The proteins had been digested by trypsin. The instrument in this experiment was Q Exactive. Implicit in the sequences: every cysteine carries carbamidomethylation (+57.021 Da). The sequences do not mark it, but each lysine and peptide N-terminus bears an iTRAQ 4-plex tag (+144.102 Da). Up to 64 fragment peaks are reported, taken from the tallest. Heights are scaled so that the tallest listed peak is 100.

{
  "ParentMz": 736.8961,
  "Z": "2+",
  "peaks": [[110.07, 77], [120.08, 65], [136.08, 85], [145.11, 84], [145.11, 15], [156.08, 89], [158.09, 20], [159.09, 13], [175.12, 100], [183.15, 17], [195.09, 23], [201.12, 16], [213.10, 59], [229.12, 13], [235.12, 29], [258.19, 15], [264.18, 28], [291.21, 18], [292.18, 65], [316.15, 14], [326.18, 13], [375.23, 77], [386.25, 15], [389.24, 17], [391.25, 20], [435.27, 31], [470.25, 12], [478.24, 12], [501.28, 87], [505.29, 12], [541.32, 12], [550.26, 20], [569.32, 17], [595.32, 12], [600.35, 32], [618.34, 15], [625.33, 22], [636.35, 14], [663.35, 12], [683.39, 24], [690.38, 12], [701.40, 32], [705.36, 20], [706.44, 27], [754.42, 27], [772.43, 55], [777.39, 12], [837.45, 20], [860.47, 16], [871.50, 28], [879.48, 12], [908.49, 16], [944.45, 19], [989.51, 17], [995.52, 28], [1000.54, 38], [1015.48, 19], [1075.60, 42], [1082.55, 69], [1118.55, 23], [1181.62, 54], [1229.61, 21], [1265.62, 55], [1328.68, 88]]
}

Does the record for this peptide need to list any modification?
Negative.

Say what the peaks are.
120.08,immonium F
145.11,tag ion
158.09,y1-NH3
175.12,y1
264.18,a1
292.18,b1
375.23,y3
391.25,b2
618.34,b5-H2O
636.35,b5
690.38,y6
837.45,y7
995.52,y9
1082.55,y10
1181.62,y11

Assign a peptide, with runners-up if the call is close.
FVSSAFSLDLSR
Estimated probability: 0.99